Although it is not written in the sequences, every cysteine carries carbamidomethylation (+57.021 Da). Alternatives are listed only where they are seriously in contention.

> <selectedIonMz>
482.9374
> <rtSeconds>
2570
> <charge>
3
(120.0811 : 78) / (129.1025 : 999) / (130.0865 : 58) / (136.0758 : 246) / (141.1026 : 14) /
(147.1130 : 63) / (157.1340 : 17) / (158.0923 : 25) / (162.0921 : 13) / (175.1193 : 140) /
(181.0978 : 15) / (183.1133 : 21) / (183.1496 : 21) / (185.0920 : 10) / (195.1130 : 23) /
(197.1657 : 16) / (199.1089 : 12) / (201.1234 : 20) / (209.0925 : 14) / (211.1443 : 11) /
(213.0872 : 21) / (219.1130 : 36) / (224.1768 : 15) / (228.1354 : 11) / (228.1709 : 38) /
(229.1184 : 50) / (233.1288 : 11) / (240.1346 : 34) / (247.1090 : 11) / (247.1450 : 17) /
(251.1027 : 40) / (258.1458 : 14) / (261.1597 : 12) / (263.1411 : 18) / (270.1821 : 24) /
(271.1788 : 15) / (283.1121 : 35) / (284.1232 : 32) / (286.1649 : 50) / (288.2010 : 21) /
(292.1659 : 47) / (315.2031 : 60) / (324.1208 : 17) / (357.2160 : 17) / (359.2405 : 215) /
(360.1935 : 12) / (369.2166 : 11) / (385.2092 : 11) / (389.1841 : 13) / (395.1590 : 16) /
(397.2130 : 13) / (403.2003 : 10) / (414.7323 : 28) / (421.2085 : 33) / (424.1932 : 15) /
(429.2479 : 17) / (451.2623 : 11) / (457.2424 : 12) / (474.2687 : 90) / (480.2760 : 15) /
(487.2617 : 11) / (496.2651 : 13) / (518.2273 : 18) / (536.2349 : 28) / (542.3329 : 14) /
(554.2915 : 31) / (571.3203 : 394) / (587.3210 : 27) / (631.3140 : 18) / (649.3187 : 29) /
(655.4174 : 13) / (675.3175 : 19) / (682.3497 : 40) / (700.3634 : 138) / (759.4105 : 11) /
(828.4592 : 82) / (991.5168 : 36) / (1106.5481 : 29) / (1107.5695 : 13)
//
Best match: VKIDYKEPDALR, probability 0.98
Mods: none; Precursor error: +1.8 ppm; Backbone bonds with an ion: 10 of 11; Protein's organism: Treponema denticola; Observed mass: 1445.790 Da; Stretches of unproven order: V1-K2
Fragment assignments:
Imm-Y: 136.08
y1-17: 158.09
y1: 175.12
PD-28 internal: 185.09
ID-28 internal: 201.12
b2-17: 211.14
PD internal: 213.09
b2: 228.17
ID internal: 229.12
KE-18 internal: 240.13
KE internal: 258.15
y2-17: 271.18
PDA internal: 284.12
y5(2+): 286.16
y2: 288.20
YK internal: 292.17
KID internal: 357.22
y3: 359.24
YKE-18 internal: 403.20
y7(2+): 414.73
YKE internal: 421.21
y4-17: 457.24
y4: 474.27
y8(2+): 496.27
DYKE internal: 536.23
y5-17: 554.29
y5: 571.32
y6-18: 682.35
y6: 700.36
y7: 828.46
y8: 991.52
y9: 1106.55
Likely interfering peptide: M(+15.99)YILNPAK (2+, m/z 483.26): y1 147.11, y3 315.20, b3 424.19, y4 429.25, y5 542.33, y6 655.42

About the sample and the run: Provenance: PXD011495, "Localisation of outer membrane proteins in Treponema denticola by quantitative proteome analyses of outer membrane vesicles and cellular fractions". Derived from Treponema denticola ATCC 35405. Experimental condition: strain: ATCC 35405. The protein sample was treated with trypsin for digestion. Spectra from Q Exactive, fragmentation method HCD.